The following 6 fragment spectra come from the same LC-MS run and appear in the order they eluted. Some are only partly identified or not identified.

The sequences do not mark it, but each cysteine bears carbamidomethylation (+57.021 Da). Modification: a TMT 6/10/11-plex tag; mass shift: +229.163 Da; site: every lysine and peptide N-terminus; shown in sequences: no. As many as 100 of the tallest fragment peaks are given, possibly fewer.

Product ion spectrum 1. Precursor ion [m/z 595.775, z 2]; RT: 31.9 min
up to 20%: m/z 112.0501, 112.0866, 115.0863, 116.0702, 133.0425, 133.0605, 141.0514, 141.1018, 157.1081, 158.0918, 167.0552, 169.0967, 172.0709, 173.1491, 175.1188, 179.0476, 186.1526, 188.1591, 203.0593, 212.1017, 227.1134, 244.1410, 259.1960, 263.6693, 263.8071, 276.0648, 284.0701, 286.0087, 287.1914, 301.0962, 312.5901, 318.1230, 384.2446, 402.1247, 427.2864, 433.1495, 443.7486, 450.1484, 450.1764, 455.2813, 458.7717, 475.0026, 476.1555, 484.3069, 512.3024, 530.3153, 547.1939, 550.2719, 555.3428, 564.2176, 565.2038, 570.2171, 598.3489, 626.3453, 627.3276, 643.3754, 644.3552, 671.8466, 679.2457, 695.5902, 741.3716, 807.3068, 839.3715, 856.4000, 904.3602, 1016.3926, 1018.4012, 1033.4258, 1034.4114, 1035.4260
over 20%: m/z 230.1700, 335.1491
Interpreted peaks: {"112.0866": "immonium R-NH3", "133.0425": "immonium C(cam)", "141.1018": "int PA-CO", "157.1081": "y1-H2O", "158.0918": "y1-NH3", "169.0967": "int PA", "175.1188": "y1", "230.1700": "whole tag", "259.1960": "a1", "276.0648": "int DC", "287.1914": "b1", "318.1230": "y2-NH3", "335.1491": "y2", "384.2446": "b2", "402.1247": "int GN[Deamidated]ND", "427.2864": "a3", "433.1495": "y3-NH3", "450.1764": "y3", "455.2813": "b3", "484.3069": "a4", "512.3024": "b4", "547.1939": "y4-NH3", "564.2176": "y4", "570.2171": "int PAGN[Deamidated]ND", "627.3276": "b5", "679.2457": "y5", "741.3716": "b6", "807.3068": "y7", "839.3715": "b7-NH3", "856.4000": "b7", "904.3602": "y8"}
Ranked matches:
#1 GPAGN[Deamidated]NDCR (confidence 0.75)
#2 GPAGNN[Deamidated]DCR (confidence 0.25)
The peaks do not settle the modification site.

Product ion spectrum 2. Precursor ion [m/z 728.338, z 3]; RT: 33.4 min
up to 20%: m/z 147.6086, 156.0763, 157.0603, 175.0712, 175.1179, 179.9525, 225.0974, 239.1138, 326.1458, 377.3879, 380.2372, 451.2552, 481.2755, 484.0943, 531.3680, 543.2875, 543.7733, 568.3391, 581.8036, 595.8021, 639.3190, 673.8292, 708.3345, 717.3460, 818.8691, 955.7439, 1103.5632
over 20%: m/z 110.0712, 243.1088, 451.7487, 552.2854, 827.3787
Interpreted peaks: {"110.0712": "immonium H", "157.0603": "int SS-H2O", "175.0712": "int SS", "225.0974": "y2-H2O", "239.1138": "int TH", "243.1088": "y2", "326.1458": "y3-H2O", "451.2552": "b6²⁺", "543.7733": "b8-NH3²⁺", "552.2854": "b8²⁺", "568.3391": "b3-NH3", "595.8021": "b9²⁺", "639.3190": "b10²⁺", "673.8292": "b11-H2O²⁺", "717.3460": "b12-H2O²⁺", "818.8691": "b14-NH3²⁺", "827.3787": "b14²⁺", "1103.5632": "b8"}
Ranked matches:
#1 RAQTTNSN[Deamidated]SSSSSDVSTHS (confidence 0.50)
#2 RAQTTN[Deamidated]SNSSSSSDVSTHS (confidence 0.35)
The peaks do not settle the modification site.

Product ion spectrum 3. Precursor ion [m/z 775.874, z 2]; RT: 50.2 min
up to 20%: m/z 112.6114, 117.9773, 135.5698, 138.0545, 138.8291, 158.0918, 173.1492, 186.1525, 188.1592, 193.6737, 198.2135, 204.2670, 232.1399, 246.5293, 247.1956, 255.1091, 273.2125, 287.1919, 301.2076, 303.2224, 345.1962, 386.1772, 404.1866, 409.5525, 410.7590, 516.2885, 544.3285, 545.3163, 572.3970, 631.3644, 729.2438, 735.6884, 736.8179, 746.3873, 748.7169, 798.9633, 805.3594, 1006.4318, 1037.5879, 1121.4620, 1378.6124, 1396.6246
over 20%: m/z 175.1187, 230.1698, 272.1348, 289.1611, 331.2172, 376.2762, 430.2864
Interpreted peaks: {"158.0918": "y1-NH3", "175.1187": "y1", "230.1698": "whole tag", "272.1348": "y2-NH3", "289.1611": "y2", "303.2224": "a1", "331.2172": "b1", "386.1772": "y3-NH3", "430.2864": "b2", "516.2885": "y4", "544.3285": "b3", "631.3644": "b4", "746.3873": "b5", "805.3594": "y6", "1121.4620": "y9"}
Ranked matches:
#1 TVNSN[Deamidated]CEINNR (confidence 0.90)
#2 TVN[Deamidated]SNCEINNR (confidence 0.05)
The peaks do not settle the modification site.
Formula: C58[13C]4H104N19[15N]O24S
Intensity explained: 55%
Bonds covered: 8 of 10

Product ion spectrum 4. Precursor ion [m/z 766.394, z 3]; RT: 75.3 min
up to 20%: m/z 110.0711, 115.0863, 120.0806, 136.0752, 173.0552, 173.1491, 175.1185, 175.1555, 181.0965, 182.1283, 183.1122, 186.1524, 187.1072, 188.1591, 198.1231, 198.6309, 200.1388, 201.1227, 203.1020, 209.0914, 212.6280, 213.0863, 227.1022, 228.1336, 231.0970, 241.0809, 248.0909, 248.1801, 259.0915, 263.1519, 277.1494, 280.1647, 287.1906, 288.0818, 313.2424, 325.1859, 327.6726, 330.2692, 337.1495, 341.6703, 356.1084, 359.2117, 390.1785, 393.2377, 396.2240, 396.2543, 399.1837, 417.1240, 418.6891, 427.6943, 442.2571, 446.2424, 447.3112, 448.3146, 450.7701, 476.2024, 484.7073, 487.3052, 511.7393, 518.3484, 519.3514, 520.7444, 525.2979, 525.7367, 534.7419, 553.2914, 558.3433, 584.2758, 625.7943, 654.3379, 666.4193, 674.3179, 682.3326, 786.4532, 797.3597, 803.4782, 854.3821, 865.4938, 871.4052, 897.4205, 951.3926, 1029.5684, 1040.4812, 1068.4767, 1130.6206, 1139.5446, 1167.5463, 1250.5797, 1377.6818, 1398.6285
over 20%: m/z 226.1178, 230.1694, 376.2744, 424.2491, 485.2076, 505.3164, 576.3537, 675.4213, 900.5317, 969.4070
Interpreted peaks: {"110.0711": "immonium H", "212.6280": "b2²⁺", "230.1694": "whole tag", "277.1494": "b3²⁺", "280.1647": "y3-NH3²⁺", "287.1906": "b1", "325.1859": "int PQV", "341.6703": "b4²⁺", "376.2744": "y1", "390.1785": "b5-NH3²⁺", "393.2377": "y5-H2O²⁺", "396.2240": "int PQVA", "396.2543": "a2", "418.6891": "b6-NH3²⁺", "424.2491": "b2", "442.2571": "y6-NH3²⁺", "450.7701": "y6²⁺", "476.2024": "b7-NH3²⁺", "487.3052": "y2-H2O", "505.3164": "y2", "525.2979": "a3", "525.7367": "b8-NH3²⁺", "553.2914": "b3", "558.3433": "y3-H2O", "576.3537": "y3", "625.7943": "b10-NH3²⁺", "654.3379": "a4", "675.4213": "y4", "682.3326": "b4", "786.4532": "y5-NH3", "803.4782": "y5", "900.5317": "y6", "951.3926": "b7-NH3", "1029.5684": "y7", "1130.6206": "y8", "1250.5797": "b10-NH3"}
Ranked matches:
#1 GHEENGDVVTEPQVAEK via the M+1 peak (confidence 0.90)
Formula: C92[13C]8H160N24[15N]2O35
Intensity explained: 47%
Bonds covered: 12 of 16

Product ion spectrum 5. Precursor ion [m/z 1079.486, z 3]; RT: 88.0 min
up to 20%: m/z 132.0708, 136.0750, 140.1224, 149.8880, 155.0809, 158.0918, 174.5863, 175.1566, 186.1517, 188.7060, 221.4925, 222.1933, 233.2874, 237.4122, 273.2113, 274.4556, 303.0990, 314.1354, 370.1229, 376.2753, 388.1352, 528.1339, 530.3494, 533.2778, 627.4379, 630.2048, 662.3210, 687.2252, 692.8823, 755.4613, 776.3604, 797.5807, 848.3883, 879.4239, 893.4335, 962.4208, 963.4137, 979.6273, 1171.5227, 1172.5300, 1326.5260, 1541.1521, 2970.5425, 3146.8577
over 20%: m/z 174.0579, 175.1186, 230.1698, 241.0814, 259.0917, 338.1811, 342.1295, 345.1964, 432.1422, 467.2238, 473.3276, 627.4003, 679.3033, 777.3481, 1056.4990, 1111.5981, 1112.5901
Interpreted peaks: {"136.0750": "immonium Y", "158.0918": "y1-NH3", "175.1186": "y1", "230.1698": "whole tag", "338.1811": "y2", "342.1295": "int PDE", "345.1964": "b1", "467.2238": "y3", "533.2778": "b3", "662.3210": "b4", "679.3033": "y5", "777.3481": "b5", "848.3883": "b6", "879.4239": "y12²⁺", "893.4335": "y7", "963.4137": "b7", "1056.4990": "y8", "1171.5227": "y9", "1172.5300": "y9 M+1"}
Ranked matches:
#1 DTSEN[Deamidated]ADGQSDENKDDYTIPDEYR (confidence 0.98)
Formula: C128[13C]8H204N32[15N]2O57
Intensity explained: 43%
Bonds covered: 14 of 23

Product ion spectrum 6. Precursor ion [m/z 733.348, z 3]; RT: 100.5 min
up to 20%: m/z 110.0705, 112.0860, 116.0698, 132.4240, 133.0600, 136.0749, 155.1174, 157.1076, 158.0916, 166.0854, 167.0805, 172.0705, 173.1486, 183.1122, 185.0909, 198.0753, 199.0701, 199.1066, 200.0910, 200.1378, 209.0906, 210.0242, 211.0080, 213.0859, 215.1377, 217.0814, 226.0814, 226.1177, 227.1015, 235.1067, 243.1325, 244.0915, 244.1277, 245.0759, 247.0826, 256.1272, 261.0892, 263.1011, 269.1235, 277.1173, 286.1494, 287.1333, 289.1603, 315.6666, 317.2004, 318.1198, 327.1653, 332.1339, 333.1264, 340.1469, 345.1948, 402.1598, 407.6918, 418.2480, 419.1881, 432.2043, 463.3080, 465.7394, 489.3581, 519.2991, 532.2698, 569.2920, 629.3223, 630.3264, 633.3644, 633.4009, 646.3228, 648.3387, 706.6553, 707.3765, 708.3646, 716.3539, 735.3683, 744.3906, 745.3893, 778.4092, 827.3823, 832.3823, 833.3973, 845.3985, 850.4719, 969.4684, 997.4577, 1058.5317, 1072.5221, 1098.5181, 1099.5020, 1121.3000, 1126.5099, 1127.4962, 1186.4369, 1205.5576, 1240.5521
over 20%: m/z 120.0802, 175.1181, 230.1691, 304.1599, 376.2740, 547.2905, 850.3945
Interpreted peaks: {"112.0860": "immonium R-NH3", "120.0802": "immonium F", "157.1076": "y1-H2O", "158.0916": "y1-NH3", "167.0805": "int SP-H2O", "175.1181": "y1", "185.0909": "int SP", "199.0701": "int ES-H2O", "215.1377": "int IE-CO", "217.0814": "int ES", "226.0814": "int EN-H2O", "230.1691": "whole tag", "235.1067": "int DF-CO", "243.1325": "int IE", "244.0915": "int EN", "245.0759": "int N[Deamidated]E", "263.1011": "int DF", "277.1173": "int FE", "286.1494": "y2-H2O", "287.1333": "y2-NH3", "304.1599": "y2", "317.2004": "b1", "402.1598": "y3-NH3", "418.2480": "b2", "419.1881": "y3", "519.2991": "a3", "532.2698": "y4", "547.2905": "b3", "629.3223": "y5", "630.3264": "b4-H2O", "648.3387": "b4", "707.3765": "a5", "716.3539": "y6", "735.3683": "b5", "827.3823": "y7-H2O", "832.3823": "b6-H2O", "845.3985": "y7", "850.3945": "b6", "969.4684": "a7", "997.4577": "b7", "1072.5221": "y9", "1126.5099": "b8", "1240.5521": "b9"}
Ranked matches:
#1 STETSDFENIESPLN[Deamidated]ER (confidence 0.99)
Formula: C89[13C]4H145N22[15N]O38
Intensity explained: 69%
Bonds covered: 16 of 16

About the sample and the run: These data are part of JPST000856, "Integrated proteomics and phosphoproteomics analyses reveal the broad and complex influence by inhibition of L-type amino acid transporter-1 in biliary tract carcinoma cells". Material from Homo sapiens was analysed. Sample details: strain: KKU-055; material: biliary tract cancer cells; extract: whole proteome. Enzyme used for proteolysis: trypsin. Tandem mass spectra were obtained on Q Exactive.